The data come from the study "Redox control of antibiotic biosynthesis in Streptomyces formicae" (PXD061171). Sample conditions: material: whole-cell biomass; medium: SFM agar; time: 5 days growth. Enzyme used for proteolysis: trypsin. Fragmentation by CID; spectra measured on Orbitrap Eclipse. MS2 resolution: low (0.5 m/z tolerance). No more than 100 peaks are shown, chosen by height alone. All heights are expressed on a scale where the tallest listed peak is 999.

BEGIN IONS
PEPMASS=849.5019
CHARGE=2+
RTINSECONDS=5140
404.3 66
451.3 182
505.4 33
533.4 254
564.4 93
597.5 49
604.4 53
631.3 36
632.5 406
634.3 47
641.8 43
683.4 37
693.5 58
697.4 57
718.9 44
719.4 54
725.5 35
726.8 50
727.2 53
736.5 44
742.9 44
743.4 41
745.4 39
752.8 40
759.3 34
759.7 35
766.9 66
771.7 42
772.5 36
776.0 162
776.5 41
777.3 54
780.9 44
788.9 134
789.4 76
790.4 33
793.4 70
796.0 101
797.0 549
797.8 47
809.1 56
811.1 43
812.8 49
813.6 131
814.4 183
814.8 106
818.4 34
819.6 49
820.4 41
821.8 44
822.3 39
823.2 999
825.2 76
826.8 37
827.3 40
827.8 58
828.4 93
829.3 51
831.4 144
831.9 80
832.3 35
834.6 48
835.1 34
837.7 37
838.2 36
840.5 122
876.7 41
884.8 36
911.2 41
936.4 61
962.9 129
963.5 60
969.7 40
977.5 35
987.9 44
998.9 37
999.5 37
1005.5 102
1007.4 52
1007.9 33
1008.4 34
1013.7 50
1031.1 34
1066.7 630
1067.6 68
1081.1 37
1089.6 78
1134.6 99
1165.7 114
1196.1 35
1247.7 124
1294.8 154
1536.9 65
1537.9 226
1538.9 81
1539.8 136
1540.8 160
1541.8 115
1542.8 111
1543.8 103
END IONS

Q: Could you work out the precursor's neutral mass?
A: Take the m/z, subtract 1.00728, multiply what remains by 2, and you get 1696.989 Da.

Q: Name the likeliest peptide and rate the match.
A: [TMTpro]-VEVPFEELK[TMTpro]
Assignment confidence: secure, 99%

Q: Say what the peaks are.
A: {"451.3": "y1", "564.4": "y2", "693.5": "y3", "1066.7": "y6", "1165.7": "y7", "1294.8": "y8", "404.3": "b1", "533.4": "b2", "632.5": "b3", "876.7": "b5", "1005.5": "b6", "1134.6": "b7", "1247.7": "b8", "505.4": "a2", "604.4": "a3", "840.5": "precursor-H2O 2+", "1067.6": "y6 isotope"}